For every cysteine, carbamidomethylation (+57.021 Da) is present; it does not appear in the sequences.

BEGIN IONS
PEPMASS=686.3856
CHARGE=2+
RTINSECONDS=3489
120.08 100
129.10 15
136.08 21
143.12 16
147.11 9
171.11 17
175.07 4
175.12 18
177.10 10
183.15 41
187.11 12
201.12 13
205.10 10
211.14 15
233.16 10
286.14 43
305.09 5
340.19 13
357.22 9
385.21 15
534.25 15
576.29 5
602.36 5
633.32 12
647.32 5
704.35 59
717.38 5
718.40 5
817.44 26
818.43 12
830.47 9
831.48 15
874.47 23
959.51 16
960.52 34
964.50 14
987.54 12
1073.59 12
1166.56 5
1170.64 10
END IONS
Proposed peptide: GLDVLGLAVGNESK, highly likely, 90%
Chemical formula: C59H102N16O21
Monoisotopic mass: 1370.7405 Da
Bonds covered: 9 of 13
From protein: Uncharacterized protein (SMACR_05305, A0A8S8ZWL5)
Position in protein: 359-372
Neutral mass: 1370.757 Da
Peak assignments: 129.10 is y1-H2O, 143.12 is a2, 147.11 is y1, 171.11 is b2, 286.14 is b3, 357.22 is a4, 385.21 is b4, 534.25 is y5, 633.32 is y6, 704.35 is y7, 817.44 is y8, 874.47 is y9, 987.54 is y10

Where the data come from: The sample is from Sordaria macrospora. Experimental condition: genotype: wild type; medium: SWG medium. Enzyme: trypsin. Precursors were fragmented using HCD; instrument: Q Exactive HF.